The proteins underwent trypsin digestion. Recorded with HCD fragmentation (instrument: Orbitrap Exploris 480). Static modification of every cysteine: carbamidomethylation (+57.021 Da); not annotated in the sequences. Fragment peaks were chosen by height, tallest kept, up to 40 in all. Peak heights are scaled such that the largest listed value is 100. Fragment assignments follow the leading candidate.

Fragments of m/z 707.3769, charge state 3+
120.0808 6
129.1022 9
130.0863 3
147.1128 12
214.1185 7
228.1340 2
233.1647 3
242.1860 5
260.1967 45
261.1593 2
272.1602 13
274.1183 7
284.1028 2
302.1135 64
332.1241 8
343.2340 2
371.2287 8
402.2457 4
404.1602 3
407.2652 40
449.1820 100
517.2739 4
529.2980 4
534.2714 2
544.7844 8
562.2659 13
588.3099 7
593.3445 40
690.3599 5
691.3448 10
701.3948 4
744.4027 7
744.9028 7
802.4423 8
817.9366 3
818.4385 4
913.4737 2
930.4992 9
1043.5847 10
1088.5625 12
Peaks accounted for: y1 147.1128, y15^2 744.4027, y16^2 817.9366, b2 228.1340, y1-H2O 129.1022, y1-NH3 130.0863, y3-NH3 272.1602, y4-NH3 371.2287, imm. F 120.0808, y15^2 isotope 744.9028, y16^2 isotope 818.4385
Candidate peptides:
1) INSAVFPGQQGGPLEHVVAAK picked at isotope +1 | 15%
2) IN[Deamidated]SAVFPGQQGGPLEHVVAAK | 10%
3) INSAVFPGQ[Deamidated]QGGPLEHVVAAK | 5%
4) INSAVFPGQQ[Deamidated]GGPLEHVVAAK | 5%